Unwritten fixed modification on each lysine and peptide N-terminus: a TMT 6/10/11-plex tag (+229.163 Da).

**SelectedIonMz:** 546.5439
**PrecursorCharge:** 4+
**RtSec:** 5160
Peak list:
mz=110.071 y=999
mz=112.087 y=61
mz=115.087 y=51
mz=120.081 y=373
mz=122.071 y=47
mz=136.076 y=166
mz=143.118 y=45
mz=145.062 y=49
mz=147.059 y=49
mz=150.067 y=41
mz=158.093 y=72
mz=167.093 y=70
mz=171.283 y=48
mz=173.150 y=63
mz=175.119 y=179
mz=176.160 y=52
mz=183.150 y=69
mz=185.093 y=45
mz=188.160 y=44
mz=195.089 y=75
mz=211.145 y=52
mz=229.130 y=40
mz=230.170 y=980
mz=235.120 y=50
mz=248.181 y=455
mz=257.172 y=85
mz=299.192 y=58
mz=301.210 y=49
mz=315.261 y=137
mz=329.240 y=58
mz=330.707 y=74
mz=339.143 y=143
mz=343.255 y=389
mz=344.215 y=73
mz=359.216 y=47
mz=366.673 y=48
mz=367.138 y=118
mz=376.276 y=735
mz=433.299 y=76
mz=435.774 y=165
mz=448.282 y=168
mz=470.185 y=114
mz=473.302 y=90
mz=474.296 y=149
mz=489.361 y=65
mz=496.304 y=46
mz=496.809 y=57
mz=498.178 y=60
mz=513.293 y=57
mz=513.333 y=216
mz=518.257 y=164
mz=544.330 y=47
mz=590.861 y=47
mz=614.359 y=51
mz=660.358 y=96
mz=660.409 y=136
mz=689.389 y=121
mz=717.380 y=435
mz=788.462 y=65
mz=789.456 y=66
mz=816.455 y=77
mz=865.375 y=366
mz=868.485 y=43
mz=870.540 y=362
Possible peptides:
- LMAN[+0.9840]GVMGDGHPLFHK 98%
Modifications: deamidation on N4; Mass error: +1.5 ppm; Bonds covered: 9 of 15; Protein: Chromodomain-helicase-DNA-binding protein 8 (CHD8, Q9HCK8); Protein positions: 2270-2285; Taxon: Homo sapiens; Measured neutral mass: 2182.146 Da
Fragment matches: immonium H at 110.071, cleaved tag at 230.170, y_1 at 376.276, b_5 at 717.380, b_1 at 343.255, immonium F at 120.081, y_5 at 870.540, y_2 at 513.333, y_5^2 at 435.774, b_2 at 474.296, a_1 at 315.261, y_3 at 660.409, a_5 at 689.389, int. GDGH at 367.138, b_4 at 660.358, y_2^2 at 257.172, b_6 at 816.455, int. GH at 195.089, y_3^2 at 330.707, int. GH-28 at 167.093, int. PL-28 at 183.150, int. PL at 211.145, int. HP at 235.120, y_2-17 at 496.304

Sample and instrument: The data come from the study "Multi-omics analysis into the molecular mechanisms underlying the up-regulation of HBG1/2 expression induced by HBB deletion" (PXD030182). The sample under study is from Homo sapiens. Recorded for this sample: strain: HUDEP2; material: cells; mixed conditions: wild type and HBB knockout. Protease used: trypsin. Instrument and fragmentation method: LTQ Orbitrap, HCD.